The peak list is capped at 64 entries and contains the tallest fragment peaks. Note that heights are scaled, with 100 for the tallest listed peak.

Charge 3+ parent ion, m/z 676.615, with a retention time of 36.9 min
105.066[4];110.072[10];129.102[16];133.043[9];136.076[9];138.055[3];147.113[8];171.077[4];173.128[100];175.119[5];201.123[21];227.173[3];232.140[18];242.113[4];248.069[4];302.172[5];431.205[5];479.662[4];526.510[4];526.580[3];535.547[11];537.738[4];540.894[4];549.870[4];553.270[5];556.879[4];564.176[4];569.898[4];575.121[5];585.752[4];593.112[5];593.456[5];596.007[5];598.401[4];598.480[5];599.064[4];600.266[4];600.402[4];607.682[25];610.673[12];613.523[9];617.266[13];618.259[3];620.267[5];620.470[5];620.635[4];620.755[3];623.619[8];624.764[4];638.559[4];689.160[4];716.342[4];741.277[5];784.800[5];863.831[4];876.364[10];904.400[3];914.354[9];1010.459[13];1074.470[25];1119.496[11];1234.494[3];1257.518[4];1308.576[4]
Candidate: SITSASC[Carbamidomethyl]SC[Carbamidomethyl]PTC[Carbamidomethyl]VGEHM[Oxidation]K
Match confidence: 99%
Alternative assignments: none
Theoretical neutral mass: 2026.8217 Da; Share of listed intensity explained: 51%; Protein: Ly6/PLAUR domain-containing protein 4 (LYPD4, Q6UWN0); Protein positions: 134-151; Organism: Homo sapiens
Assigned peaks: 147.113 -> y1 | 431.205 -> y3 | 617.266 -> y5 | 716.342 -> y6 | 876.364 -> y7 | 1074.470 -> y9 | 537.738 -> y9²⁺ | 1234.494 -> y10 | 741.277 -> y12²⁺ | 784.800 -> y13²⁺ | 863.831 -> y15²⁺ | 914.354 -> y16²⁺ | 201.123 -> b2 | 302.172 -> b3 | 129.102 -> y1-H2O | 553.270 -> y5-CH4SO | 173.128 -> a2 | 248.069 -> int(SC[Carbamidomethyl]) | 110.072 -> immonium H | 133.043 -> immonium C(cam)

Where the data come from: The sample was prepared from Homo sapiens. Protease: trypsin. Fragmented using HCD.